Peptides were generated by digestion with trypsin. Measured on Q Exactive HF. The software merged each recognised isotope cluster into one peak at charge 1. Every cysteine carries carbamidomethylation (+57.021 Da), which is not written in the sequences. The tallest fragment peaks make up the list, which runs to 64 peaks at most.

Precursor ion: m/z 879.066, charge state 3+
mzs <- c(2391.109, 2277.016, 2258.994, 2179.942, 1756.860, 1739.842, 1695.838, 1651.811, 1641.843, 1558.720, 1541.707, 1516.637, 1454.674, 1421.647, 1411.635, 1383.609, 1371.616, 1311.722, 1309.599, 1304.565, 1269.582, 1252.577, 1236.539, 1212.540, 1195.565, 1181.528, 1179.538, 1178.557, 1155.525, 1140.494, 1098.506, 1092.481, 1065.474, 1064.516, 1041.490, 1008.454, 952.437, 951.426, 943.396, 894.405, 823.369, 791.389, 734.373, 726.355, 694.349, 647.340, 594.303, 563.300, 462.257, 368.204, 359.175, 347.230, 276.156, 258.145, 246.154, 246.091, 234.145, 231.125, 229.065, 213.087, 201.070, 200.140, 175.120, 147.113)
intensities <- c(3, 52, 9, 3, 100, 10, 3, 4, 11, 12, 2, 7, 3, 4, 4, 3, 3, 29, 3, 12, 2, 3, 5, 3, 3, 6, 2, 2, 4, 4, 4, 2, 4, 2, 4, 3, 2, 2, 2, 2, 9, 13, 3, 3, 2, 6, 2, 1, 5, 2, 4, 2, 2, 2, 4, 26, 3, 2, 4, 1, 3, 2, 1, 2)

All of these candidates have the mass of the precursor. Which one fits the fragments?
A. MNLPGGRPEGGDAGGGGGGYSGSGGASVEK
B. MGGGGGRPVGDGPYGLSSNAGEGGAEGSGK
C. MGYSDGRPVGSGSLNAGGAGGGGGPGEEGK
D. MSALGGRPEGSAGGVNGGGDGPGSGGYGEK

A = MNLPGGRPEGGDAGGGGGGYSGSGGASVEK.

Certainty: high
Peak labels:
y1	147.11
b2-NH3	229.07
b2	246.09
y2-H2O	258.15
y2	276.16
b3	359.18
int PGGR	368.20
y4	462.26
int PGGRPE	594.30
y7	647.34
y8	734.37
y9	791.39
b22²⁺	951.43
y11	1041.49
y12	1098.51
y13	1155.53
b12	1181.53
y28²⁺	1195.57
y14	1212.54
b29-NH3²⁺	1236.54
b13	1252.58
y15	1269.58
b14	1309.60
y17	1383.61
y18	1454.67
y26	2179.94
y27-H2O	2258.99
y27	2277.02